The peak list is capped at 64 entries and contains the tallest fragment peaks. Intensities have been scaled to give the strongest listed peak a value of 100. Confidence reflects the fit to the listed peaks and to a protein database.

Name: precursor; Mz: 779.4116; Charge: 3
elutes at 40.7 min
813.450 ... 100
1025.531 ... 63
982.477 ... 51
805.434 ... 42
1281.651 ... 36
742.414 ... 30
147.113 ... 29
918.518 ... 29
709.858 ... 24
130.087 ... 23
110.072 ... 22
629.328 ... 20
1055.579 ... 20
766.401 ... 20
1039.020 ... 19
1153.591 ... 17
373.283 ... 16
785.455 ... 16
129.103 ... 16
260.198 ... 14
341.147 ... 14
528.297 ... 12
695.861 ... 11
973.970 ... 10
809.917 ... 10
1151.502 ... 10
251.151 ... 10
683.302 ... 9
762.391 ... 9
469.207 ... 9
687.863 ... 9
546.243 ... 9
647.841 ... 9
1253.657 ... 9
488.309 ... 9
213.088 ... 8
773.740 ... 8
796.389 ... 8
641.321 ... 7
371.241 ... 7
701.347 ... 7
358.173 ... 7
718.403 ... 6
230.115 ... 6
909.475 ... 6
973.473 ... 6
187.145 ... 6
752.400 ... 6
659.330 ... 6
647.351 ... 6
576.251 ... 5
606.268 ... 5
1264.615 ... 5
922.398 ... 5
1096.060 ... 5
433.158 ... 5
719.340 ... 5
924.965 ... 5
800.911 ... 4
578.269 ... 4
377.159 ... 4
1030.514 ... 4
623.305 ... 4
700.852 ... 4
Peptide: TIREELAPDQQHLSTEDLIK [very high]
Theoretical neutral mass: 2335.2020 Da | Precursor mass error: +4.7 ppm | From protein: Centrosomal protein of 76 kDa (CEP76, Q8TAP6) | Protein positions: 35-54 | Taxon: Homo sapiens | Neutral mass: 2335.213 Da
Assignments: 110.072 = imm. H, 129.103 = y1-H2O, 130.087 = y1-NH3, 147.113 = y1, 187.145 = y3^2, 213.088 = int. PD, 251.151 = int. HL, 260.198 = y2, 341.147 = int. PDQ, 371.241 = b3, 373.283 = y3, 433.158 = int. STED, 469.207 = int. PDQQ, 488.309 = y4, 528.297 = y9^2, 606.268 = int. PDQQH, 629.328 = b5, 647.351 = y11-H2O^2, 647.841 = y11-NH3^2, 700.852 = b12-H2O^2, 701.347 = b12-NH3^2, 709.858 = b12^2, 718.403 = y6, 742.414 = b6, 762.391 = y13^2, 766.401 = b13^2, 773.740 = precursor-NH3^3, 785.455 = a7, 800.911 = b14-H2O^2, 805.434 = y7, 809.917 = b14^2, 813.450 = b7, 918.518 = y8, 924.965 = b16^2, 973.473 = b17-H2O^2, 973.970 = b17-NH3^2, 982.477 = b17^2, 1025.531 = b9, 1030.514 = b18-NH3^2, 1039.020 = b18^2, 1055.579 = y9, 1153.591 = b10, 1253.657 = a11, 1264.615 = b11-NH3, 1281.651 = b11

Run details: Derived from Homo sapiens. Frag. method: HCD.